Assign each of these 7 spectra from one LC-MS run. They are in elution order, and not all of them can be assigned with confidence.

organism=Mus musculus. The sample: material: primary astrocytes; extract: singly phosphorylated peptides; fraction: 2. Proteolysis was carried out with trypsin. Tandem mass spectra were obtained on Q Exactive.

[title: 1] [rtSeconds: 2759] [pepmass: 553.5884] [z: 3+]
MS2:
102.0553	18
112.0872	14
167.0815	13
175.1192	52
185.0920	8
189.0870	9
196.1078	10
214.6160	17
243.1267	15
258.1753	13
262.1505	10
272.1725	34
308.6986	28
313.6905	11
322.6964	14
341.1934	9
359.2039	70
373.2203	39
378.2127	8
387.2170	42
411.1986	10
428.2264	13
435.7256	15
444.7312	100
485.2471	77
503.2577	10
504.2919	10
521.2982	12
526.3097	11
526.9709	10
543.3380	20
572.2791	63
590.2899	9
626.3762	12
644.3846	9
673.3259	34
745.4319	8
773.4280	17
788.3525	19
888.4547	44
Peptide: (itraq4)-RLETEDTSGS(ph)PSR
P(correct): 98%
Peak assignments: b6²⁺ = 444.7312, y5-H3PO4 = 485.2471, y3 = 359.2039, y6-H3PO4 = 572.2791, y1 = 175.1192, b6 = 888.4547, b5²⁺ = 387.2170, y7-H3PO4 = 673.3259, b3²⁺ = 272.1725, b3 = 543.3380, y8-H3PO4 = 788.3525, immonium E = 102.0553, b5 = 773.4280, y4-H3PO4²⁺ = 214.6160, b6-H2O²⁺ = 435.7256, y5-H3PO4²⁺ = 243.1267, b4²⁺ = 322.6964, immonium R-NH3 = 112.0872, y4-H3PO4 = 428.2264, internal PS-H2O = 167.0815, b4-H2O = 626.3762, b3-NH3 = 526.3097, b4-H2O²⁺ = 313.6905, y2 = 262.1505, internal TS = 189.0870, y3-H2O = 341.1934, b4 = 644.3846, a5 = 745.4319, b5-H2O²⁺ = 378.2127, internal PS = 185.0920

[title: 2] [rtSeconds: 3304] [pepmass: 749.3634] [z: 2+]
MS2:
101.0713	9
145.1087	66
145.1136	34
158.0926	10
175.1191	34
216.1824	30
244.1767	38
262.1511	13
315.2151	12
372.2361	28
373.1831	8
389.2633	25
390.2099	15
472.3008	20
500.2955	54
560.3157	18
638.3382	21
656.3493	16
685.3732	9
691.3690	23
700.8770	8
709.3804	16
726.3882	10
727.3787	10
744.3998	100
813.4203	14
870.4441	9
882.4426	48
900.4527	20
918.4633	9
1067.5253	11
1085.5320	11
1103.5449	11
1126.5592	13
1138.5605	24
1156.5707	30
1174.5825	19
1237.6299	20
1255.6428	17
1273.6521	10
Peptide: (itraq4)-VAGQSS(ph)PSGIQSR
P(correct): 98%
Peak assignments: y7 = 744.3998, whole tag = 145.1087, b4 = 500.2955, b1 = 244.1767, y1 = 175.1191, a1 = 216.1824, y12-H3PO4 = 1156.5707, b3 = 372.2361, y9-H3PO4 = 900.4527, a4 = 472.3008, y5 = 560.3157, b6-H3PO4 = 656.3493, y3 = 390.2099, y8-H3PO4 = 813.4203, y2 = 262.1511, b2 = 315.2151, y11-H3PO4 = 1085.5320, y1-NH3 = 158.0926, y7-NH3 = 727.3787, y7-H2O = 726.3882, immonium Q = 101.0713, y3-NH3 = 373.1831

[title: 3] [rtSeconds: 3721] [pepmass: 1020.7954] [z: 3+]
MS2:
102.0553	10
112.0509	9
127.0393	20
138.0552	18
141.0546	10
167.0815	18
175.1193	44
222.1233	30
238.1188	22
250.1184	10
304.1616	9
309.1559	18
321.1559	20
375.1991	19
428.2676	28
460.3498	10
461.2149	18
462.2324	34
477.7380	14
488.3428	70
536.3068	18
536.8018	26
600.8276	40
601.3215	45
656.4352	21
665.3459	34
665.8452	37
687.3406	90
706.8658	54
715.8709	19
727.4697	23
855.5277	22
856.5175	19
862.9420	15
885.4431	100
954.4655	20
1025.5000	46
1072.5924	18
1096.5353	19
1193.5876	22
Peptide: (itraq4)-AK(itraq4)PAAQSEEETATS(ph)PAAS(ph)PTPQSAER
P(correct): 75%
Alternatives: (itraq4)-AK(itraq4)PAAQSEEETAT(ph)SPAAS(ph)PTPQSAER (10%); (itraq4)-AK(itraq4)PAAQSEEET(ph)ATSPAAS(ph)PTPQSAER (10%)
Localization is not certain.
Peak assignments, taking the likeliest candidate: y8 = 885.4431, y6 = 687.3406, b2 = 488.3428, b11-H2O²⁺ = 706.8658, y10-H3PO4 = 1025.5000, y1 = 175.1193, b9²⁺ = 600.8276, b10²⁺ 13C = 665.8452, b10²⁺ = 665.3459, y4 = 462.2324, b6²⁺ = 428.2676, b5 = 727.4697, b6 = 855.5277, y12-H3PO4 = 1193.5876, b4 = 656.4352, y9-H3PO4 = 954.4655, y3 = 375.1991, b11²⁺ = 715.8709, y11-H3PO4 = 1096.5353, b8²⁺ = 536.3068, y9-H3PO4²⁺ = 477.7380, immonium E = 102.0553, a2 = 460.3498, y2 = 304.1616

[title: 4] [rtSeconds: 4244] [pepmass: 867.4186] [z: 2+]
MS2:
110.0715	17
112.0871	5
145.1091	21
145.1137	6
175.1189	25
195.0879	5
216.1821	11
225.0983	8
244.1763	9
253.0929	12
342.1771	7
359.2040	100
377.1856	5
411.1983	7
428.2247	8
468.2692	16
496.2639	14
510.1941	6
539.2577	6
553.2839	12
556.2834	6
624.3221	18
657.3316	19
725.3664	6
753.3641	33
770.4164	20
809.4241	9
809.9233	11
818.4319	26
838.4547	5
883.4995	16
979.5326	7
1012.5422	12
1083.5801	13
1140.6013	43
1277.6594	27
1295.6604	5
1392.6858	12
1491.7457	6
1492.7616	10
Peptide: (itraq4)-VDHGAEIITQS(ph)PSR
P(correct): 50%
Alternatives: (itraq4)-VDHGAEIITQSPS(ph)R (45%)
Localization is not certain.
Peak assignments, taking the likeliest candidate: b2 = 359.2040, y11-H3PO4 = 1140.6013, b6 = 753.3641, b11-H3PO4 = 1277.6594, parent-H3PO4²⁺ = 818.4319, y1 = 175.1189, whole tag = 145.1091, y7-H3PO4 = 770.4164, y6-H3PO4 = 657.3316, b5 = 624.3221, immonium H = 110.0715, y8-H3PO4 = 883.4995, a3 = 468.2692, b3 = 496.2639, y10-H3PO4 = 1083.5801, b4 = 553.2839, y9-H3PO4 = 1012.5422, y13-H3PO4 = 1392.6858, internal DH = 253.0929, a1 = 216.1821, b1 = 244.1763, internal DH-CO = 225.0983, y4-H3PO4 = 428.2247, y3-NH3 = 342.1771, b8 = 979.5326, internal ITQS(ph) = 510.1941, y5-H3PO4 = 556.2834, a6 = 725.3664, immonium R-NH3 = 112.0871, internal HG = 195.0879

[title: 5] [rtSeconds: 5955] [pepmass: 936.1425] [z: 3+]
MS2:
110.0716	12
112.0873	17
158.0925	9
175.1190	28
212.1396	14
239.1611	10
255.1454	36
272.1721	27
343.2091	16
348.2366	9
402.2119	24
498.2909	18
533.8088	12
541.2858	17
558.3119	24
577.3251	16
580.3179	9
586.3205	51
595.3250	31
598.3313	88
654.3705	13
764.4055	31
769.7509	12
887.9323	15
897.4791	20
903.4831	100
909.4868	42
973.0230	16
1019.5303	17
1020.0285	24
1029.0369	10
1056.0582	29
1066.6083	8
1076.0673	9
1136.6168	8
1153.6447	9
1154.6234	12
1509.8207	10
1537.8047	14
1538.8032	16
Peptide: (itraq4)-AADRLPNLASPSAEGPPRPS(ph)PGTAPR
P(correct): 90%
Peak assignments: parent-H3PO4³⁺ = 903.4831, y6 = 598.3313, y12-H3PO4²⁺ = 586.3205, y2-NH3 = 255.1454, y8-H3PO4 = 764.4055, b20-H3PO4²⁺ = 1056.0582, y1 = 175.1190, y2 = 272.1721, y21-H3PO4²⁺ 13C = 1020.0285, b4 = 558.3119, b3 = 402.2119, b8²⁺ = 498.2909, immonium R-NH3 = 112.0873, y21-H3PO4²⁺ = 1019.5303, b4-NH3 = 541.2858, b14 13C = 1538.8032, y3 = 343.2091, b10²⁺ = 577.3251, b18²⁺ = 973.0230, b14 = 1537.8047, b5-NH3 = 654.3705, b9²⁺ = 533.8088, a14 = 1509.8207, y6-H2O = 580.3179, y22-H3PO4²⁺ = 1076.0673, b10 = 1153.6447, y1-NH3 = 158.0925, b9 = 1066.6083, b10-NH3 = 1136.6168

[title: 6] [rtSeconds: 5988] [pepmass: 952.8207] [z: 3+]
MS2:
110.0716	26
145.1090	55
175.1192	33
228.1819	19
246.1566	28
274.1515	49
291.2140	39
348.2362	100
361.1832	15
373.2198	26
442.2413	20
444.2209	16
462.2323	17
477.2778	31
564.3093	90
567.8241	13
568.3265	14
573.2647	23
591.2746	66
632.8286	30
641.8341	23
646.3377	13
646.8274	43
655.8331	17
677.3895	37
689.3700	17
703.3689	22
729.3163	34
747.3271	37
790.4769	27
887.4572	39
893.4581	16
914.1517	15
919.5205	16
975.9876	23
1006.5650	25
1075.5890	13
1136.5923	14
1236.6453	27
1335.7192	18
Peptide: (itraq4)-ESTESS(ph)PGK(itraq4)HLVTSEELISEGK(itraq4)
P(correct): 70%
Alternatives: (itraq4)-ESTES(ph)SPGK(itraq4)HLVTSEELISEGK(itraq4) (15%)
Localization is not certain.
Peak assignments, taking the likeliest candidate: y2 = 348.2362, y4 = 564.3093, b4 = 591.2746, whole tag = 145.1090, b1 = 274.1515, y1 = 291.2140, b6-H3PO4 = 747.3271, y5 = 677.3895, y3 = 477.2778, a1 = 246.1566, y10 = 1236.6453, y6 = 790.4769, immonium H = 110.0716, y16²⁺ = 1006.5650, b4-H2O = 573.2647, y11 = 1335.7192, b10-H3PO4²⁺ = 655.8331, b3 = 462.2323, b3-H2O = 444.2209, y7 = 919.5205, b2 = 361.1832

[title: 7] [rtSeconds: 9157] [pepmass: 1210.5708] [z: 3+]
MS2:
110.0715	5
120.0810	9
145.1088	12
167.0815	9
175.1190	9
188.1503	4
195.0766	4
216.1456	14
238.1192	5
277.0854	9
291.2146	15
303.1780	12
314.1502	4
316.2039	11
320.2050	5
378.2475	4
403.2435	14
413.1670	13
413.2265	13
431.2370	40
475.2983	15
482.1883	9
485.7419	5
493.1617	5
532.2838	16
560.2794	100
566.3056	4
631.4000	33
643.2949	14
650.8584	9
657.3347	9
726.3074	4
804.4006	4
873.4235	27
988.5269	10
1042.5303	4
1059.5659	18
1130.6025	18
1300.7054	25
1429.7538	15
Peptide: (itraq4)-ASQEPFS(ph)PAEDVM(ox)ETDLLEGLAANQDRPSK(itraq4)
P(correct): 99%
Peak assignments: b4 = 560.2794, b3 = 431.2370, y4 = 631.4000, b7-H3PO4 = 873.4235, y11 = 1300.7054, y8 = 1059.5659, y9 = 1130.6025, a4 = 532.2838, y1 = 291.2146, y12 = 1429.7538, y3 = 475.2983, a3 = 403.2435, b1 = 216.1456, internal PAED = 413.1670, b3-H2O = 413.2265, whole tag = 145.1088, b2 = 303.1780, y4²⁺ = 316.2039, y7 = 988.5269, y11²⁺ = 650.8584, b5 = 657.3347, internal M(ox)E = 277.0854, immonium F = 120.0810, internal M(ox)ETD = 493.1617, a1 = 188.1503, b6 = 804.4006, y2 = 378.2475, y8-NH3 = 1042.5303